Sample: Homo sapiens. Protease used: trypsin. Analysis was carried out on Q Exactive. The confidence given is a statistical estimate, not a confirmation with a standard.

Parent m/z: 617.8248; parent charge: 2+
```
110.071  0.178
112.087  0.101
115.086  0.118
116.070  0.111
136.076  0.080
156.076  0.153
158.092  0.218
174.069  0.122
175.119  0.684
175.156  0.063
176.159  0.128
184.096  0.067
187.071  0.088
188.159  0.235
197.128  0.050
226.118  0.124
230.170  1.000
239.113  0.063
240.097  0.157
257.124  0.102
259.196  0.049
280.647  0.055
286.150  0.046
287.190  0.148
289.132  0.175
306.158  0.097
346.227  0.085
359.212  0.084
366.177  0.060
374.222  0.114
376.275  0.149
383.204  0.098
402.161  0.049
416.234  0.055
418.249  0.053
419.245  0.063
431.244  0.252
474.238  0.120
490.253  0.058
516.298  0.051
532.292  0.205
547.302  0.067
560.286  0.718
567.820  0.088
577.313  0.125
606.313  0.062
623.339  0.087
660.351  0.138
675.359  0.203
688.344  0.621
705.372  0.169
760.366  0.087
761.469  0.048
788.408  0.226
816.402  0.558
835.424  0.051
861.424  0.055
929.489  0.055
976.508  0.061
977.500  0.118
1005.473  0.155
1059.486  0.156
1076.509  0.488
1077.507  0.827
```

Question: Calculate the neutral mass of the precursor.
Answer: Evaluating 2 × (m/z − 1.00728) gives 1233.635 Da.

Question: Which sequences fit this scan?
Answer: [TMT6plex]-GSGEQQIMR
P(correct): 99%
Competing matches: none

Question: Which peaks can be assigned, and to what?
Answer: whole tag 230.170, b4 560.286, y1 175.119, b5 688.344, b6 816.402, b3 431.244, a6 788.408, y1-NH3 158.092, a4 532.292, y5 675.359, y2-NH3 289.132, b1 287.190, a5 660.351, b2 374.222, imm(R-NH3) 112.087, y2 306.158, a2 346.227, y4 547.302, y3 419.245, y7 861.424, b7 929.489, internal-SGEQ 402.161, a1 259.196